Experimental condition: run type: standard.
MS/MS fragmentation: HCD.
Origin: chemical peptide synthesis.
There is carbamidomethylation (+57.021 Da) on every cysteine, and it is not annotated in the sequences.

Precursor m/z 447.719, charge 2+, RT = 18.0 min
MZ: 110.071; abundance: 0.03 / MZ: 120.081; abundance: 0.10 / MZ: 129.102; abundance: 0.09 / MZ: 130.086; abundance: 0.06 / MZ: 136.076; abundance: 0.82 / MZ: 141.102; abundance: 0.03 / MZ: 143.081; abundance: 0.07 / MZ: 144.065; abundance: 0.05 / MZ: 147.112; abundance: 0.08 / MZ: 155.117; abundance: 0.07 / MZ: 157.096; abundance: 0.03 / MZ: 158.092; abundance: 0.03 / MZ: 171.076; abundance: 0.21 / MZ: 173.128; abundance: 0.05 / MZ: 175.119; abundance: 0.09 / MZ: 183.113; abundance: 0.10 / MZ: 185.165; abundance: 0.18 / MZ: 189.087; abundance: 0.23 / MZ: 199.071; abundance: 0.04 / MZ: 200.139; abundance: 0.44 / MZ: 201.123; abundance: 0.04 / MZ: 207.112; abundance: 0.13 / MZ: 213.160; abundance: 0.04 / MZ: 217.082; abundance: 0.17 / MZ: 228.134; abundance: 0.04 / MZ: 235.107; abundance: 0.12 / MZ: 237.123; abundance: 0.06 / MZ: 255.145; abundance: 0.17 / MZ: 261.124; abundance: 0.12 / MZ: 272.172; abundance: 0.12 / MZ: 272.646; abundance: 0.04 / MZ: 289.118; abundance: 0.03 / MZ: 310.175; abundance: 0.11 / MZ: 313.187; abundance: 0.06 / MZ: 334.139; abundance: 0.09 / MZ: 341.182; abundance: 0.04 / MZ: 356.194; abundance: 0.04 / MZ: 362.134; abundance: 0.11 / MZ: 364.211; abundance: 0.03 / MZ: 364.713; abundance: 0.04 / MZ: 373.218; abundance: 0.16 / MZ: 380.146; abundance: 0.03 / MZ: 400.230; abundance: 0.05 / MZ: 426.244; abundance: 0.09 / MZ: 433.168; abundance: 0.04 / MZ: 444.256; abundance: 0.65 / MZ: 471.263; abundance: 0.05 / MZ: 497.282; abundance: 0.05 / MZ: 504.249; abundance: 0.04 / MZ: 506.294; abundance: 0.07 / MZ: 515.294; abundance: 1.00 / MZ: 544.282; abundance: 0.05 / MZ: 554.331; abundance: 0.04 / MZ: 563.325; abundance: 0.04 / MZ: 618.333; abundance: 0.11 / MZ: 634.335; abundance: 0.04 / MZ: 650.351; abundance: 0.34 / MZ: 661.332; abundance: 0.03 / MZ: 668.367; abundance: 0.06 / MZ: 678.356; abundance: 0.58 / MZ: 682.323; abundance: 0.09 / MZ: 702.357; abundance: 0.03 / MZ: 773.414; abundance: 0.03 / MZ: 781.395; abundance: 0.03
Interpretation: DTYAATPR 99%
Modified residues: none; Molecular formula: C38H59N11O14; Calculated monoisotopic mass: 893.4243 Da; Precursor neutral mass: 893.423 Da
Explained peaks: 136.08 Y immonium; 143.08 int AA; 158.09 y(1)-NH3; 175.12 y(1); 189.09 a(2); 199.07 b(2)-H2O; 207.11 int YA-CO; 217.08 b(2); 235.11 int YA; 255.15 y(2)-NH3; 272.17 y(2); 341.18 int AATP; 356.19 y(3)-NH3; 362.13 b(3)-H2O; 373.22 y(3); 380.15 b(3); 426.24 y(4)-H2O; 433.17 b(4)-H2O; 444.26 y(4); 497.28 y(5)-H2O; 515.29 y(5); 661.33 y(6)-NH3; 678.36 y(6)